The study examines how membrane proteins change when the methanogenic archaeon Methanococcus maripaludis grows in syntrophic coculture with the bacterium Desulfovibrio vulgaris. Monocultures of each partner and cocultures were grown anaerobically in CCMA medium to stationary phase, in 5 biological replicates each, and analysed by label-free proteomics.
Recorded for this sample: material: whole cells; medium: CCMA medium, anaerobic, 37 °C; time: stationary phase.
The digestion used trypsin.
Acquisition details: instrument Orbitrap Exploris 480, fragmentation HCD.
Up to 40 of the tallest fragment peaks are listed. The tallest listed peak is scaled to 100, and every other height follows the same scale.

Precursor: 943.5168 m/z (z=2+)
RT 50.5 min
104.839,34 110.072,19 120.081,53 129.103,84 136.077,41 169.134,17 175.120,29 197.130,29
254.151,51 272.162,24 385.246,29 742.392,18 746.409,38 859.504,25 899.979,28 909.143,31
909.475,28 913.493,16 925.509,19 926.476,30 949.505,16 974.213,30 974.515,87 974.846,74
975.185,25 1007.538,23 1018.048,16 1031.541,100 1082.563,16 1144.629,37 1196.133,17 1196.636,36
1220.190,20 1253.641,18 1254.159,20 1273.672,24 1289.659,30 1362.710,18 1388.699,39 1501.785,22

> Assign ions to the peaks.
{"746.41": "y7", "974.52": "y9", "1031.54": "y10", "1144.63": "y11", "1273.67": "y12", "1388.70": "y13", "1501.79": "y14", "272.16": "b3", "385.25": "b4", "129.10": "y1-H2O", "254.15": "b3-H2O"}

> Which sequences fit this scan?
{"GTLLLDEIGDIGEALQTK": 0.99}

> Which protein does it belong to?
Sigma-54 dependent DNA-binding response regulator (DVU_0539, Q72EN8, Nitratidesulfovibrio vulgaris), residues 243 to 260.

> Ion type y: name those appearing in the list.
y7, y9, y10, y11, y12, y13 and y14.

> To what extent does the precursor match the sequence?
The m/z calculates to 943.5095, so the error is +7.7 ppm.